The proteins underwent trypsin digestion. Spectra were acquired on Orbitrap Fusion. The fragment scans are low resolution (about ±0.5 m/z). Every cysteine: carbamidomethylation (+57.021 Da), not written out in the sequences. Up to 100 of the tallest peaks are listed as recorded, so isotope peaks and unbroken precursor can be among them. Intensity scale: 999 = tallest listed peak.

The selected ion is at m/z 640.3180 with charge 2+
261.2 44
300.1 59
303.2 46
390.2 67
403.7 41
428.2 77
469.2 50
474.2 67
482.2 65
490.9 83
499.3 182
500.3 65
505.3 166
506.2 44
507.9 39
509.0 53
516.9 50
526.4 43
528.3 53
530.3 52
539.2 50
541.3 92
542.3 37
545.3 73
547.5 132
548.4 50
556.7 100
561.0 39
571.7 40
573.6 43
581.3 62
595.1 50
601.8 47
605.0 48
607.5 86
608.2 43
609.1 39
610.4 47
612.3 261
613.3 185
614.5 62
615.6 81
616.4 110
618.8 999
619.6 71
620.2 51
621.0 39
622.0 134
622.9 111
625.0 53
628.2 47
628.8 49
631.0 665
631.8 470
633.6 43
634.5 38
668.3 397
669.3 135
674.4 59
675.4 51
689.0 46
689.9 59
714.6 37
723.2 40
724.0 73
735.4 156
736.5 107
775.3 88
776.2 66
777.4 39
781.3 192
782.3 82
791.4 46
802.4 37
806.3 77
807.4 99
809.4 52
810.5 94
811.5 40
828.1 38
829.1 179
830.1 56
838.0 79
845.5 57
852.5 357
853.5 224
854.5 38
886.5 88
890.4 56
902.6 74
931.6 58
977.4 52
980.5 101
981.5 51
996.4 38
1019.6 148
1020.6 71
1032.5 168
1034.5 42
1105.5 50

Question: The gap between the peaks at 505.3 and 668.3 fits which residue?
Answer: A gap of 163.0 fits tyrosine (Y), residue mass 163.1.

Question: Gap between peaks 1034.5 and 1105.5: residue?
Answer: Peak-to-peak difference 71.0; matches alanine (A), residue mass 71.0.

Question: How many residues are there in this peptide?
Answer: 12 residues long.

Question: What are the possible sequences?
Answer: {"DALQALYDSGAR": "99%"}

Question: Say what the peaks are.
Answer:
300.1,b3
303.2,y3
390.2,y4
428.2,b4
482.2,b5-17
490.9,y9(2+)
499.3,b5
500.3,b5 M+1
505.3,y5
506.2,y5 M+1
547.5,y10(2+)
612.3,b6
631.0,parent-18(2+)
668.3,y6
669.3,y6 M+1
775.3,b7
781.3,y7
782.3,y7 M+1
852.5,y8
853.5,y8 M+1
890.4,b8
977.4,b9
980.5,y9
981.5,y9 M+1
1034.5,b10
1105.5,b11

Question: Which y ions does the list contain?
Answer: y3, y4, y5, y6, y7, y8, y9 and y10.